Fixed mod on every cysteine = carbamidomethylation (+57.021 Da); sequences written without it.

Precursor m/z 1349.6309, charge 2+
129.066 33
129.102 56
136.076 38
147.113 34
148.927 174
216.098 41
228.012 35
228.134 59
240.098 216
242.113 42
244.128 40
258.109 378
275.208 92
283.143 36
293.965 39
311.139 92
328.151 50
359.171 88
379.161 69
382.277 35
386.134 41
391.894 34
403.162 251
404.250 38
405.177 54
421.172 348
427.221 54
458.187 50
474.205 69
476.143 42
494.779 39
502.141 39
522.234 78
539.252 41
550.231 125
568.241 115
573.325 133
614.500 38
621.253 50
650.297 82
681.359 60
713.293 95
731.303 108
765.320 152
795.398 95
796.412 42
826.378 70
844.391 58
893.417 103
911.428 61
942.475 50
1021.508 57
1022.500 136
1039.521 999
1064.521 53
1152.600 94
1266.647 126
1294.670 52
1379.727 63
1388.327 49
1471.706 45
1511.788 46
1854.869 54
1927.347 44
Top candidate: [+42.0106]-SQYFYIDNDMINIPFNYQDKK (80%); alternatively anything else (20%)
Observed mass: 2697.247 Da
Ions assigned: 1039.52 [y8] | 258.11 [b2] | 421.17 [b3] | 403.16 [b3-H2O] | 240.10 [b2-H2O] | 765.32 [internal-PFNYQD] | 1022.50 [y8-NH3] | 1266.65 [y10] | 550.23 [b4-H2O] | 568.24 [b4] | 731.30 [b5] | 713.29 [b5-H2O] | 795.40 [y6] | 1152.60 [y9] | 311.14 [internal-YF] | 275.21 [y2] | 359.17 [internal-PFN] | 650.30 [internal-PFNYQ] | 522.23 [internal-PFNY] | 826.38 [b6-H2O] | 474.21 [internal-YFY] | 1379.73 [y11] | 681.36 [y5] | 228.13 [internal-IN] | 844.39 [b6] | 1021.51 [y8-H2O] | 129.10 [y1-H2O] | 1854.87 [y15] | 458.19 [internal-IDND] | 942.48 [y7] | 476.14 [internal-DNDM] | 539.25 [internal-FYID] | 244.13 [internal-DK] | 136.08 [immonium Y] | 283.14 [internal-YF-CO] | 147.11 [y1]

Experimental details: Species sampled: Prevotella intermedia ATCC 25611 = DSM 20706. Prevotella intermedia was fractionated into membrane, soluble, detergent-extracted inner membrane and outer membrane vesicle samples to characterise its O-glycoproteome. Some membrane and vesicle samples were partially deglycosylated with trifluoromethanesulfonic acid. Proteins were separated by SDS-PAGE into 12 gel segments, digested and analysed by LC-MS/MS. Sample details: strain: ATCC 25611. Peptides were produced with trypsin as the protease. Instrument = Orbitrap Fusion Lumos.